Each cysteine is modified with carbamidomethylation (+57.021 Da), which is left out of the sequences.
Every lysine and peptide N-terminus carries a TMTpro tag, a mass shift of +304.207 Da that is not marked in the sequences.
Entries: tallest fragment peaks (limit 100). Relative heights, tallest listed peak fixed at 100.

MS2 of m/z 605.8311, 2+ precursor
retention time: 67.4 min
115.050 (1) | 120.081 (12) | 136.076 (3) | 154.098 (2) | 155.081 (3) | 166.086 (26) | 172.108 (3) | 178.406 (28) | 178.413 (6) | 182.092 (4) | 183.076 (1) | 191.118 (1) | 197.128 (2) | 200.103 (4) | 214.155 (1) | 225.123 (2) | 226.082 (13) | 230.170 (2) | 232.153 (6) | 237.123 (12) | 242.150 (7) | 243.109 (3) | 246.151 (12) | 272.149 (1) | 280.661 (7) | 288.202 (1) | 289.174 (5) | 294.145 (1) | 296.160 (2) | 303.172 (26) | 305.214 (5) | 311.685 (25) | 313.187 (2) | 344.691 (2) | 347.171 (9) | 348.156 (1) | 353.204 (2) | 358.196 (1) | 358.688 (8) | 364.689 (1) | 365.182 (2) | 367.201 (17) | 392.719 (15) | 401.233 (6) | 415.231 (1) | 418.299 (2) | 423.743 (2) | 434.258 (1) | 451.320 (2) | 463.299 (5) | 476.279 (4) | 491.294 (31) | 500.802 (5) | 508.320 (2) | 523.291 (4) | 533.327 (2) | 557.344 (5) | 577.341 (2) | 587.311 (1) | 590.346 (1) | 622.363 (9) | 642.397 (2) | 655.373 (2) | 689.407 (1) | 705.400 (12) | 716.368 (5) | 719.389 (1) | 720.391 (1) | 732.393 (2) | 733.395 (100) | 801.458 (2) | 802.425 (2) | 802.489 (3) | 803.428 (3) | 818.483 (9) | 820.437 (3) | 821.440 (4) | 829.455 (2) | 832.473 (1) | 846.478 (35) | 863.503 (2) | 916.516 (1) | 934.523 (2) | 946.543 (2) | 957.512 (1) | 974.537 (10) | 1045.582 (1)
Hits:
1. WNQLQAF (0.95)
Modifications: only the fixed ones; Chemical formula: C51[13C]7H84N12[15N]2O14; Monoisotopic mass: 1209.6467 Da; Intensity explained: 52%; Bond coverage: 5 of 6; Protein's organism: Homo sapiens; Specificity: one end was not made by the enzyme
Peak labels: 166.09 -> y1, 237.12 -> y2, 365.18 -> y3, 491.29 -> b1, 733.40 -> b3, 846.48 -> b4, 974.54 -> b5, 1045.58 -> b6, 347.17 -> y3-H2O, 348.16 -> y3-NH3, 716.37 -> b3-NH3, 829.46 -> b4-NH3, 957.51 -> b5-NH3, 463.30 -> a1, 577.34 -> a2, 705.40 -> a3, 818.48 -> a4, 946.54 -> a5, 172.11 -> int. QA-CO, 200.10 -> int. QA, 214.16 -> int. QL-CO, 242.15 -> int. QL, 243.11 -> int. NQ, 313.19 -> int. LQA, 120.08 -> F immonium, 305.21 -> cleaved tag

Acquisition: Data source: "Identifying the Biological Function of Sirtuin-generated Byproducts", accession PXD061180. The sample comes from Homo sapiens. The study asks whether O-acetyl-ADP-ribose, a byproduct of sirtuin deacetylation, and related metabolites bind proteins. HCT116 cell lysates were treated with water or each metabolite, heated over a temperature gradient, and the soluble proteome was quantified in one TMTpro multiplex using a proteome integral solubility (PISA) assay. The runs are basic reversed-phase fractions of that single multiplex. Recorded for this sample: strain: HCT116; material: cell lysate; extract: soluble fraction after 48-58 °C heat gradient; multiplexed treatments: water control, O-acetyl-ADP-ribose, ADP-ribose, nicotinamide, NAD, AMP (1 mM each). Digestion protease: trypsin. The instrument in this experiment was Orbitrap Fusion Lumos; ions were fragmented by HCD.